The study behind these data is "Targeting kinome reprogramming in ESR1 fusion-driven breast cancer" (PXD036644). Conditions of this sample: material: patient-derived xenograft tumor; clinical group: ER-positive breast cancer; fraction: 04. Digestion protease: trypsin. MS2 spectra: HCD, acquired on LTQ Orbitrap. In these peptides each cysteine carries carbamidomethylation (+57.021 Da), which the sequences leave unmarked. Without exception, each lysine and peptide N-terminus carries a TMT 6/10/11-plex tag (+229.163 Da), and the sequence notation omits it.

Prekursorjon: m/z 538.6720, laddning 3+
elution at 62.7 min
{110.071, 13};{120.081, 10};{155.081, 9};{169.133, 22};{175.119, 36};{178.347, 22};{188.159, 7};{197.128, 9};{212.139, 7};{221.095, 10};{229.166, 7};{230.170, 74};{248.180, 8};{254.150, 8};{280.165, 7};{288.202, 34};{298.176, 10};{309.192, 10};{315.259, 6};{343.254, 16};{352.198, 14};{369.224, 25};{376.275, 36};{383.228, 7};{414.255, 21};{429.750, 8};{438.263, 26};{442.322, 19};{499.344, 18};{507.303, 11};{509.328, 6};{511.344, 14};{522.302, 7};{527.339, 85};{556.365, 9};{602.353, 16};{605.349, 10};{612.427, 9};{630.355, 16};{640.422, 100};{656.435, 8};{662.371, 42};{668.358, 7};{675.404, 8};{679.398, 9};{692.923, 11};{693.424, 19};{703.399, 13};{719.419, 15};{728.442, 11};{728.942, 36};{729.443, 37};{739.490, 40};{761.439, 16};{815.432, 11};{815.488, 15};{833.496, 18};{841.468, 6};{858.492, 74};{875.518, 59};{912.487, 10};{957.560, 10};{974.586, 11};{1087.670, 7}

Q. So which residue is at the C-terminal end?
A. Arginine, written R.

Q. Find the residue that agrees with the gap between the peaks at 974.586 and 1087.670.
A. The residue matching the gap of 113.084 is leucine or isoleucine (L/I), residue mass 113.084.

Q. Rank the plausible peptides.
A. PSLLVPVGPRPPR - near certain

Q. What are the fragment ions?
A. 640.422 -> b(4)+; 527.339 -> b(3)+; 230.170 -> whole tag; 858.492 -> y(8)-NH3+; 875.518 -> y(8)+; 662.371 -> y(6)-NH3+; 739.490 -> b(5)+; 175.119 -> y(1)+; 438.263 -> y(8)++; 369.224 -> y(3)+; 169.133 -> internal VP-CO; 414.255 -> b(2)+; 499.344 -> a(3)+; 761.439 -> y(7)-NH3+; 352.198 -> y(3)-NH3+; 974.586 -> y(9)+; 507.303 -> internal PVGPR; 605.349 -> y(5)-NH3+; 957.560 -> y(9)-NH3+; 612.427 -> a(4)+; 197.128 -> internal VP; 155.081 -> internal GP; 679.398 -> y(6)+; 429.750 -> y(8)-NH3++; 254.150 -> internal PVG; 1087.670 -> y(10)+; 509.328 -> b(3)-H2O+

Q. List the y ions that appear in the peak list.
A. y1, y3, y6, y8, y9 and y10.

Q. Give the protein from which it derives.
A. 182 kDa tankyrase-1-binding protein (TNKS1BP1, Q9C0C2, Homo sapiens), residues 57 to 69; it is shared, with other genes numbering 1.

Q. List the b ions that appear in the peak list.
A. b2, b3, b4 and b5.

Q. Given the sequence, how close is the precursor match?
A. The mass error is -2.4 ppm, as the calculated m/z is 538.6733.